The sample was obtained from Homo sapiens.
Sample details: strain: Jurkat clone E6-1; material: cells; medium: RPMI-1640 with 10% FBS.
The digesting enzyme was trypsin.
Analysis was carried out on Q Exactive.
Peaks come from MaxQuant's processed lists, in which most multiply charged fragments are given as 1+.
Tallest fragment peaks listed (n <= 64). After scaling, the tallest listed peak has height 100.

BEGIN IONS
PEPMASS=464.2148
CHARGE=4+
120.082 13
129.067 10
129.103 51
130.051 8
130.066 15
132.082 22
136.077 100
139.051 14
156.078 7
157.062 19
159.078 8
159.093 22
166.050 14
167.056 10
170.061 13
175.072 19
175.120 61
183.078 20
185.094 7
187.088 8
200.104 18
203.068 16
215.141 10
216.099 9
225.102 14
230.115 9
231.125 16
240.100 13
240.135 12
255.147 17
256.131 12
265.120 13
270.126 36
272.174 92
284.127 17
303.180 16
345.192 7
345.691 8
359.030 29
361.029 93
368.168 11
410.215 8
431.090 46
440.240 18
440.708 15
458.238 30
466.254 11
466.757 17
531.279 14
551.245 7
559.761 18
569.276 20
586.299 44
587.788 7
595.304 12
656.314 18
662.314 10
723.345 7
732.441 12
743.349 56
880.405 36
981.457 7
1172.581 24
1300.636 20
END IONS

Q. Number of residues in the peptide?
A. A total of 15 residues.

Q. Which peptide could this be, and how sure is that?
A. {"EWYEKHGNSHQGEPR": "99%"}

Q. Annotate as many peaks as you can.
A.
136.077 → Imm-Y
159.093 → Imm-W
175.120 → y1
255.147 → y2-NH3
272.174 → y2
284.127 → GEP internal
458.238 → y4
551.245 → y10-NH3 2+
559.761 → y10 2+
569.276 → y5-NH3
586.299 → y5
981.457 → y9

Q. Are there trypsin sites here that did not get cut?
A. Count: 1. Location: after K5.

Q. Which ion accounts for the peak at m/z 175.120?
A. m/z 175.120: y1, the last residue (R), charge 1+.

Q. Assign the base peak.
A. m/z 136.077 = Imm-Y; the immonium ion of tyrosine.

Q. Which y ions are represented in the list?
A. y1, y2, y4, y5, y9 and y10.